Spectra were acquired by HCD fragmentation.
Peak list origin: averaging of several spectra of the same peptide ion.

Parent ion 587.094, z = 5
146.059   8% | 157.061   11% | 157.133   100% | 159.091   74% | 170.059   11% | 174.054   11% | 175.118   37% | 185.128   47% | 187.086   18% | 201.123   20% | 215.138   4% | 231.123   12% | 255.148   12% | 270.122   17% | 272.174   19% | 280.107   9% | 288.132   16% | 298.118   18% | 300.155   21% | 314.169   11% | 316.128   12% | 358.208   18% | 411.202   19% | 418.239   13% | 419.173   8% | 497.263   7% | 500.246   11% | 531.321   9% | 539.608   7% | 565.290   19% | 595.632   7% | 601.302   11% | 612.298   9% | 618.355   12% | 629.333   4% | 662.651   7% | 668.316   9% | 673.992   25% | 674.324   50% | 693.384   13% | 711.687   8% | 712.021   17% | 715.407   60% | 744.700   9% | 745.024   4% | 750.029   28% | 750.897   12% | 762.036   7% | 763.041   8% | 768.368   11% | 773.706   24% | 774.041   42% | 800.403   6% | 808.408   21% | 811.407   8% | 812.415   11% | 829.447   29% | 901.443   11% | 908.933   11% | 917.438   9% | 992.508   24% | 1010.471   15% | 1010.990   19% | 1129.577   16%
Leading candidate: ALEWLADIW(+15.99)W(+15.99)DDKKHYNPSLKDR - 75%; or ALEW(+15.99)LADIW(+15.99)WDDKKHYNPSLKDR - 20%
These differ only in where the modification sits.
Matched peaks (first sequence): {"157.13": "a2", "159.09": "imm W", "175.12": "y1", "185.13": "b2", "201.12": "int. SL", "288.13": "int. EW-CO", "298.12": "int. EW-H2O", "300.16": "int. LAD", "314.17": "b3", "316.13": "int. EW", "358.21": "y6 2+", "418.24": "y3", "500.25": "b4", "531.32": "y4", "565.29": "y9 2+", "618.36": "y5", "629.33": "y10 2+", "673.99": "y15 3+", "674.32": "y15 3+ iso1", "693.38": "y11 2+", "711.69": "y16 3+", "712.02": "y16 3+ iso1", "715.41": "y6", "750.03": "y17 3+", "750.90": "y12 2+", "773.71": "y18 3+", "774.04": "y18 3+ iso1", "808.41": "y13 2+", "811.41": "y19 3+", "812.42": "y7-NH3", "829.45": "y7", "992.51": "y8", "1010.47": "y15 2+", "1129.58": "y9"}